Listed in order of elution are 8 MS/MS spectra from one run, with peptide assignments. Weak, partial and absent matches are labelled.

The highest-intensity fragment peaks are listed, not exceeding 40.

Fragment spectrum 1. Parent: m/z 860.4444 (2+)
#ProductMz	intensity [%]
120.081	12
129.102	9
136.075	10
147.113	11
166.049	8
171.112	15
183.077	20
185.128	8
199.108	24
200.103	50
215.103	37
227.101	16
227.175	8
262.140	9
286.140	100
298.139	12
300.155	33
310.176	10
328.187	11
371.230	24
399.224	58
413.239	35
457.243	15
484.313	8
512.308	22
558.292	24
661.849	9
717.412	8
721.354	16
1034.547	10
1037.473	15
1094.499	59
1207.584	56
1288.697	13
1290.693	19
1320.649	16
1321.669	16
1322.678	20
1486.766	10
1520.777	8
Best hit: VDALIIGGGMAYTFYK via the M+1 peak (0.99)
Chemical formula: C81H123N17O22S | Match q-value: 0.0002 | From protein: Phosphoglycerate kinase (pgk, E6MEK8) | Residues: 214-229 | Taxon: Pseudoramibacter alactolyticus | Measured neutral mass: 1718.874 Da (M+1 peak) | Stretches of unproven order: V1-D2, G8-A11
Fragment ions:
120.081	imm F
129.102	y1-H2O
136.075	imm Y
147.113	y1
171.112	int IG
185.128	int AL
215.103	b2
227.175	int LI
286.140	b3
300.155	int DAL
310.176	y2
371.230	a4
399.224	b4
413.239	int DALI
457.243	y3
484.313	a5
512.308	b5
558.292	y4
721.354	y5
1037.473	y9
1094.499	y10
1207.584	y11
1486.766	y14-H2O

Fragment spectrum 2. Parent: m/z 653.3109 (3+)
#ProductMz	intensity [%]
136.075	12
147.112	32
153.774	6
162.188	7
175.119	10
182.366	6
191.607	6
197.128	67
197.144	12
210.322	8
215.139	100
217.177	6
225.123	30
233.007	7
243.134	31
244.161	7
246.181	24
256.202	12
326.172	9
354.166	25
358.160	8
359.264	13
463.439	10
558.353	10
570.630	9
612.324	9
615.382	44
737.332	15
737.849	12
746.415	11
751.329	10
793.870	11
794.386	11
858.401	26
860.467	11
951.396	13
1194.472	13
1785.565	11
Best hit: EIELEDAFENMGAQIVK plus a sodium ion in place of a proton (+21.982 Da), site not determined (0.45); EIELEDAFENMGAQLVK and a sodium ion in place of a proton (+21.982 Da), position not fixed by the fragments (0.45)
Measured neutral mass: 1956.911 Da
Fragment ions, assuming the first:
147.112	y1
215.139	a2
225.123	b2-H2O
243.134	b2
244.161	y4++
246.181	y2
354.166	b3-H2O
359.264	y3
558.353	y5
615.382	y6
737.332	y13++
746.415	y7
793.870	y14++
858.401	y15++
860.467	y8
951.396	b8-H2O
1194.472	b10-H2O

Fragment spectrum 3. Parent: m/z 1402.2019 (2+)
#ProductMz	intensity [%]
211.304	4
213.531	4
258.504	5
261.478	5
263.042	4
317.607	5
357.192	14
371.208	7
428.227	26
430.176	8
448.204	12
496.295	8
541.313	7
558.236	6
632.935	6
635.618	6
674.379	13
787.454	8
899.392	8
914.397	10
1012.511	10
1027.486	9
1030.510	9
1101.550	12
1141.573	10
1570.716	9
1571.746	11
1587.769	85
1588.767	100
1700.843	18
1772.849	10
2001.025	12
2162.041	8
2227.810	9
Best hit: GIWAITC[Carbamidomethyl]DLALPC[Carbamidomethyl]ATQNELLIDDAK via the M+2 peak (0.90)
Chemical formula: C122H197N31O40S2 | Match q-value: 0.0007 | From protein: Glutamate dehydrogenase (HMP0721_0785, E6MFM4) | Residues: 305-329 | Taxon: Pseudoramibacter alactolyticus | Measured neutral mass: 2802.389 Da (M+2 peak) | Stretches of unproven order: G1-W3, T6-L9, P12-E18, D22-K25
Fragment ions:
357.192	b3
371.208	int IWA
428.227	b4
430.176	int PC[Carbamidomethyl]AT
448.204	y4
541.313	b5
558.236	int PC[Carbamidomethyl]ATQ
674.379	y6
787.454	y7
899.392	b8-H2O
1012.511	b9-H2O
1030.510	b9
1101.550	b10
1141.573	y10-NH3
1570.716	y14-NH3
1587.769	y14
1588.767	y14 iso1
1700.843	y15

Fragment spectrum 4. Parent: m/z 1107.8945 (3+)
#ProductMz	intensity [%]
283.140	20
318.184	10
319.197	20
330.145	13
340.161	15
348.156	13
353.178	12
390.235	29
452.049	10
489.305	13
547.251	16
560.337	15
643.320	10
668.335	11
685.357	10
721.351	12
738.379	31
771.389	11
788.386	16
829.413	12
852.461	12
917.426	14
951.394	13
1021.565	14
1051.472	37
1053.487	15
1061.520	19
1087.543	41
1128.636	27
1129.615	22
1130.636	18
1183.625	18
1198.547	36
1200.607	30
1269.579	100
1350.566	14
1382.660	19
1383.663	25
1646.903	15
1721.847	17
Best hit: FAAQEAGLEGLLPSLTGPNAIAFC[Carbamidomethyl]ESDAVATAK via the M+2 peak (0.90)
Chemical formula: C146H231N37O49S | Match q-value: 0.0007 | From protein: Large ribosomal subunit protein uL10 (rplJ, E6MHS9) | Residues: 61-93 | Taxon: Pseudoramibacter alactolyticus | Measured neutral mass: 3320.662 Da (M+2 peak) | Stretches of unproven order: F1-E5, A6-L8, G10-L11, P13-T16, G17-A20, C24-D27, T31-K33
Fragment ions:
283.140	int PNA
319.197	y3
340.161	int GPNA
390.235	y4
489.305	y5
547.251	b5
560.337	y6
788.386	b8
917.426	b9
1051.472	y10
1087.543	b11
1198.547	y11
1200.607	b12
1269.579	y12
1382.660	y13
1383.663	y13 iso1
1721.847	y17

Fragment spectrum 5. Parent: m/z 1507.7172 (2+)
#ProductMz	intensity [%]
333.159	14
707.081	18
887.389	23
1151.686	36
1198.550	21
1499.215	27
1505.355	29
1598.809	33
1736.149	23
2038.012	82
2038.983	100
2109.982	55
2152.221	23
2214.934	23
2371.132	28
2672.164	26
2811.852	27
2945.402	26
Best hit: ATAVGDEGGFAPDLDSDEDTIEHILQAVK via the M+1 peak (0.30); ATAVGDEGGFAPDLDSDEDTIEHILQ[Deamidated]AVK (0.05); anything else (0.65)
Measured neutral mass: 3013.420 Da (M+1 peak)
Fragment ions, assuming the first:
887.389	b10-H2O
1151.686	y10
2038.012	y18

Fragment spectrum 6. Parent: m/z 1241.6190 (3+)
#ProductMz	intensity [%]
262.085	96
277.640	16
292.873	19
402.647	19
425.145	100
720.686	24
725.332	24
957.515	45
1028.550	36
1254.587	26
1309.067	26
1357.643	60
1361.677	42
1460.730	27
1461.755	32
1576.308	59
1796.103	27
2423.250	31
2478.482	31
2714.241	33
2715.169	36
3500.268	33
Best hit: NM[Oxidation]YFPLLIPESMLQ[Deamidated]TEAEHVEGFAPEVAWVTR via the M+1 peak (0.45); NM[Oxidation]YFPLLIPESMLQTEAEHVEGFAPEVAWVTR via the M+2 peak (0.15); anything else (0.40)
Measured neutral mass: 3721.835 Da (M+1 peak)
Fragment ions, assuming the first:
262.085	b2
425.145	b3
957.515	y8
1028.550	y9
1357.643	y24++
1361.677	y12
1460.730	y13
2714.241	y24

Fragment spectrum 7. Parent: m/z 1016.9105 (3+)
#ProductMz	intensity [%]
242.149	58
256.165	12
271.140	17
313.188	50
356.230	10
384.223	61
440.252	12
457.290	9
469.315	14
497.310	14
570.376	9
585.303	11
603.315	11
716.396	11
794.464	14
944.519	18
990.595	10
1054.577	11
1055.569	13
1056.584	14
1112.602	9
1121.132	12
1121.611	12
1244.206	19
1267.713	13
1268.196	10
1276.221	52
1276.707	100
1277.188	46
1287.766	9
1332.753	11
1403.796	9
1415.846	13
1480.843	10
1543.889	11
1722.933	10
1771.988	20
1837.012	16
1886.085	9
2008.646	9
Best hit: IQAALPTIQYILDQGAALILM[Oxidation]SHLGRPK via the M+1 peak (0.90)
Chemical formula: C138H231N37O38S | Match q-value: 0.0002 | From protein: Phosphoglycerate kinase (pgk, E6MEK8) | Residues: 37-64 | Taxon: Pseudoramibacter alactolyticus | Measured neutral mass: 3047.710 Da (M+1 peak) | Stretches of unproven order: I1-Q2, P6-Q9, Y10-L12, D13-I19, L20-M21, S22-H23, G25-K28
Fragment ions:
242.149	b2
256.165	int AAL
271.140	int QAA
313.188	b3
356.230	a4
384.223	b4
440.252	int PTIQ
457.290	y4
469.315	a5
497.310	b5
570.376	y5
603.315	int PTIQY
716.396	int PTIQYI
794.464	y7
1054.577	y9
1056.584	y19++
1244.206	y23-CH4SO++
1267.713	y23-NH3++
1276.221	y23++
1332.753	y24++
1403.796	y26++
1415.846	y14-CH4SO
1722.933	y16

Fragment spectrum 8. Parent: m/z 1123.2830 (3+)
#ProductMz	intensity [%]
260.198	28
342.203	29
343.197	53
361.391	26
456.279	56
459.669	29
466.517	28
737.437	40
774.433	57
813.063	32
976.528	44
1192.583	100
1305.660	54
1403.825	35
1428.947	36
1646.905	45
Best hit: ATGILIVSHSEKLAEGIVELISEMANDSVVIK via the M+2 peak (0.60); anything else (0.40)
Measured neutral mass: 3366.827 Da (M+2 peak)
Fragment ions:
260.198	y2
342.203	int IVE
343.197	b4
456.279	b5
774.433	y7
1192.583	y11
1305.660	y12

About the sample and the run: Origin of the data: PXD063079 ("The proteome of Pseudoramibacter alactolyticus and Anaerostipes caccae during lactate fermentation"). The study's record names Anaerostipes caccae and Pseudoramibacter alactolyticus. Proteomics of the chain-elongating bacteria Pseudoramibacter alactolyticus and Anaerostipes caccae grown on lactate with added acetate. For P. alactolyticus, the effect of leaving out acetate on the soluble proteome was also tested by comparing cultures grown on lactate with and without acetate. Experimental condition: material: cells; time: mid-exponential phase. Proteins were subjected to digestion with trypsin. MS instrument: Q Exactive | fragmentation: HCD.